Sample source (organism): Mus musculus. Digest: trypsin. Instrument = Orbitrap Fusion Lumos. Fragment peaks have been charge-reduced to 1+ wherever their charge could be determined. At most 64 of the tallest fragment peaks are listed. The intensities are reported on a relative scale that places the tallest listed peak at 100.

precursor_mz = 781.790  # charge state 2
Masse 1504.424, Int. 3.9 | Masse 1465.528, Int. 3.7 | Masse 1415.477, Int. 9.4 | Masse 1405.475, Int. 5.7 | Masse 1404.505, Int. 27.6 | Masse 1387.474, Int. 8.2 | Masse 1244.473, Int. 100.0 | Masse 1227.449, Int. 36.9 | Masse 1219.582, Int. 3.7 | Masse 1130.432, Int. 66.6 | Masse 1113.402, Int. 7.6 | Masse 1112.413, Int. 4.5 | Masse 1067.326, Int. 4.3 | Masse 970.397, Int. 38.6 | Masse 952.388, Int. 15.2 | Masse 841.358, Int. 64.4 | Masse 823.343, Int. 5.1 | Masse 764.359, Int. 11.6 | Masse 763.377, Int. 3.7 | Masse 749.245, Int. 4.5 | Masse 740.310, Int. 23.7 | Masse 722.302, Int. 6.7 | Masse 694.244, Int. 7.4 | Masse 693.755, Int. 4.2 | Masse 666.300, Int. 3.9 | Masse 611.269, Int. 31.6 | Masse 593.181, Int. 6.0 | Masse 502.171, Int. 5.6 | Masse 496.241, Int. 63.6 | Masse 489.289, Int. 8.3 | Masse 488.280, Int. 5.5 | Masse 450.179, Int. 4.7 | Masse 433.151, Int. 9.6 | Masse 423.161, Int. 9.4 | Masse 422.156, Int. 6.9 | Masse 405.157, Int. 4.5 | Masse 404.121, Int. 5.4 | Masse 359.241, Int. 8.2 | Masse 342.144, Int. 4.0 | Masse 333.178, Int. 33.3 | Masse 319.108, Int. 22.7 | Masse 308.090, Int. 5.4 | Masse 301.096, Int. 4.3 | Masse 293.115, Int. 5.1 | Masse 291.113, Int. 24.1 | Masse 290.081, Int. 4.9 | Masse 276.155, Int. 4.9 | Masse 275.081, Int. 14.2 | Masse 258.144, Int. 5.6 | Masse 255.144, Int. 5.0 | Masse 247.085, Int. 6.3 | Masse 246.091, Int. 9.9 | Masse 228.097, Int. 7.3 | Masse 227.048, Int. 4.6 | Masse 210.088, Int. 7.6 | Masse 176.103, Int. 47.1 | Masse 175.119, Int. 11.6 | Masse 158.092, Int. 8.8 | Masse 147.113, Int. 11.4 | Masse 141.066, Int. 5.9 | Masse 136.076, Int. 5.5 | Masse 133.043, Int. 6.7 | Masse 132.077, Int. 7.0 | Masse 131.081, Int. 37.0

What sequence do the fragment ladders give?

In neutral form, the 2+ precursor at m/z 781.790 has a mass of 1561.565 Da.

y series, C-terminal end first, starting from the mass of water plus a proton (19.018):
y1 147.113: +128.095 = K
y2 276.155: +129.042 = E
y3 333.178: +57.023 = G
y4 496.241: +163.063 = Y
y5 611.269: +115.028 = D
y6 740.310: +129.041 = E
y7 841.358: +101.048 = T
y8 970.397: +129.039 = E
y9 1130.432: +160.035 = C(+57.02)
y10 1244.473: +114.041 = N
y11 1404.505: +160.032 = C(+57.02)
MH+ exceeds the last y ion by 158.07, corresponding to T with the terminal +57.02

b ions: N-terminus first, starting mass one proton (1.007):
b 319.108: +318.101 = a gap (residues unknown)
b 433.151: +114.043 = N
b 593.181: +160.030 = C(+57.02)

The matching sequence is (cam)-TC(cam)NC(cam)ETEDYGEK, which has a calculated mass of 1561.566 Da.

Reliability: probable, 85%
What each peak is:
- a1, 131.081
- imm(C(cam)), 133.043
- imm(Y), 136.076
- y1, 147.113
- int. C(cam)N-CO, 247.085
- y2-H2O, 258.144
- int. C(cam)N, 275.081
- y2, 276.155
- int. C(cam)E, 290.081
- a2, 291.113
- b2-H2O, 301.096
- b2, 319.108
- y3, 333.178
- int. NC(cam)E, 404.121
- a3, 405.157
- b3, 433.151
- y4, 496.241
- b4, 593.181
- y5, 611.269
- y11-H2O(2+), 693.755
- y11-NH3(2+), 694.244
- y6-H2O, 722.302
- y6, 740.310
- y7-H2O, 823.343
- y7, 841.358
- y8-H2O, 952.388
- y8, 970.397
- y9-H2O, 1112.413
- y9-NH3, 1113.402
- y9, 1130.432
- y10-NH3, 1227.449
- y10, 1244.473
- y11-NH3, 1387.474
- y11, 1404.505